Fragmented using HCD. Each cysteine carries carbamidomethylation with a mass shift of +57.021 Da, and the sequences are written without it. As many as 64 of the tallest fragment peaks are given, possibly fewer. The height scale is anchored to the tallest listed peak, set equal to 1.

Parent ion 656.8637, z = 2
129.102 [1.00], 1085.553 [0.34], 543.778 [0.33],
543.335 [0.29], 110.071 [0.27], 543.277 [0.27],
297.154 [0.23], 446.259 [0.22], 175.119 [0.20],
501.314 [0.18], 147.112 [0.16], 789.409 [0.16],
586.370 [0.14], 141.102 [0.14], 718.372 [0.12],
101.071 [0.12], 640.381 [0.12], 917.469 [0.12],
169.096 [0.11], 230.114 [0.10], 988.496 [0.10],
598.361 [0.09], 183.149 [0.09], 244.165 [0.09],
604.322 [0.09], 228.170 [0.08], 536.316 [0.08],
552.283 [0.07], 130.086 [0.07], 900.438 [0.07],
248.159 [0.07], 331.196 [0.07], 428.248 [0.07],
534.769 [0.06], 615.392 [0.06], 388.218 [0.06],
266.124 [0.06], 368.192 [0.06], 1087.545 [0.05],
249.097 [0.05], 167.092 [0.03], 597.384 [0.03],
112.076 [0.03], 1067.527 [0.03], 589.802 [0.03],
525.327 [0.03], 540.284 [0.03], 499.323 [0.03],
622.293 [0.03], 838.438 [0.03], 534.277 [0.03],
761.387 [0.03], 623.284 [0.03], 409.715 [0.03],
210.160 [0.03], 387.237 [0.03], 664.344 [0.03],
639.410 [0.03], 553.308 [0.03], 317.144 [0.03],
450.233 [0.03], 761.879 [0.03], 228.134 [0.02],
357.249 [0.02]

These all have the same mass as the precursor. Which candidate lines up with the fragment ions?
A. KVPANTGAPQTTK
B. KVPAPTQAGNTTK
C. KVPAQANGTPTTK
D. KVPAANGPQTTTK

C, which is KVPAQANGTPTTK.

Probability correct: 99%
Peak identities: imm Q 101.071; y1-H2O 129.102; y1-NH3 130.086; y1 147.112; b2-H2O 210.160; b2 228.170; y2 248.159; int(PAQ) 297.154; y3-H2O 331.196; int(PAQA) 368.192; y4-H2O 428.248; y4 446.259; y9-H2O^2+ 450.233; y11-H2O^2+ 534.277; y11-NH3^2+ 534.769; y11^2+ 543.277; y11^2+ 13C 543.778; y6 604.322; y7 718.372; y8 789.409; y9-NH3 900.438; y9 917.469; y10 988.496; y11 1085.553